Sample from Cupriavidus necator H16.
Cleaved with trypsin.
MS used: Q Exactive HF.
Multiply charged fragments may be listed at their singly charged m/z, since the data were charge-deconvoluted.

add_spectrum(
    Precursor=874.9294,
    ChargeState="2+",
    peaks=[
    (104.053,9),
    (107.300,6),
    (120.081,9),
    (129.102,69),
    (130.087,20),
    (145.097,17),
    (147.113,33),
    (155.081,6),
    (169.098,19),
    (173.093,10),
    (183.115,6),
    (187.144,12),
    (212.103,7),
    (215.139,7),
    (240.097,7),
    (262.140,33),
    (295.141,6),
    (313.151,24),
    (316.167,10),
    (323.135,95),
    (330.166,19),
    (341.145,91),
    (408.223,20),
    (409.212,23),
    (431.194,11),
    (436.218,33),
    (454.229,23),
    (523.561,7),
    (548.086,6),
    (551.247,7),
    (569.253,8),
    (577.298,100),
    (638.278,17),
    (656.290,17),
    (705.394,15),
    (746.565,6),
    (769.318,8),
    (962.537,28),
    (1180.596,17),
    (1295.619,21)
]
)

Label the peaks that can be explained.
147.11 is y1 +K | 262.14 is y2 +D | 409.21 is y3 +F | 577.30 is y5 +PA | 705.39 is y6 +K | 962.54 is y9 +SGL | 1180.60 is y11 +SM | 1295.62 is y12 +D | 240.10 is b3 +[Gln->pyro-Glu]-QGA | 341.15 is b4 +T | 454.23 is b5 +L | 569.25 is b6 +D | 656.29 is b7 +S | 129.10 is y1-H2O | 130.09 is y1-NH3 | 323.14 is b4-H2O | 436.22 is b5-H2O | 551.25 is b6-H2O | 638.28 is b7-H2O | 769.32 is b8-H2O | 212.10 is a3 | 313.15 is a4 | 145.10 is int(AT-CO) | 155.08 is int(AT-H2O) | 169.10 is int(PA) | 173.09 is int(AT) | 187.14 is int(TL-CO) | 215.14 is int(TL) | 316.17 is int(PAF) | 330.17 is int(TLD) | 431.19 is int(PAFD) | 104.05 is imm M | 120.08 is imm F

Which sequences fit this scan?
1) [Gln->pyro-Glu]-QGATLDSMSGLKPAFDK - 99%